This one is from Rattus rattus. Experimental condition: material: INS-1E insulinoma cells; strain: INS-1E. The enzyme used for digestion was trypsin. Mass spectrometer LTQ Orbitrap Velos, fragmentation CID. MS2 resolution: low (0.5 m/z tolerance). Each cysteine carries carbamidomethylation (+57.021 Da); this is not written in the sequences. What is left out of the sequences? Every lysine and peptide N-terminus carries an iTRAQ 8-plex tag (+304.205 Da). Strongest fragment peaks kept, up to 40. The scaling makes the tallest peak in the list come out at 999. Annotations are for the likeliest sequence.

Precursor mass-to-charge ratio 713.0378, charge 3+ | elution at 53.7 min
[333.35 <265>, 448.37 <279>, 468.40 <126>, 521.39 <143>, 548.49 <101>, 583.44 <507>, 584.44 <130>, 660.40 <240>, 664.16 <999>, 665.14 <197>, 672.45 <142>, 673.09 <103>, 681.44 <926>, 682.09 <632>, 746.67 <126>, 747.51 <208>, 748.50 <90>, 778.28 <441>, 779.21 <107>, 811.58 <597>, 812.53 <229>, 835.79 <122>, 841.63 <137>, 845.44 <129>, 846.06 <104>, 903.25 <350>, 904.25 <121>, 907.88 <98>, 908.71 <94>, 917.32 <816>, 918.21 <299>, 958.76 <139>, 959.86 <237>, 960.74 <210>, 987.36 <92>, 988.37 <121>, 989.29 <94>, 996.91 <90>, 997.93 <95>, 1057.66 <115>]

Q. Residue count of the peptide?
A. The peptide has 13 residues.

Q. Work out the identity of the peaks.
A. 333.35 is y3 | 448.37 is y4 | 468.40 is b1 | 583.44 is b2 | 584.44 is b2 isotope | 660.40 is y6 | 664.16 is y9++ | 747.51 is y7 | 748.50 is y7 isotope | 778.28 is y11++ | 811.58 is b4 | 812.53 is b4 isotope | 835.79 is y12++ | 903.25 is b10++ | 958.76 is b5

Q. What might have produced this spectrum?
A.
1. YDLDFKSPDDASR [firm]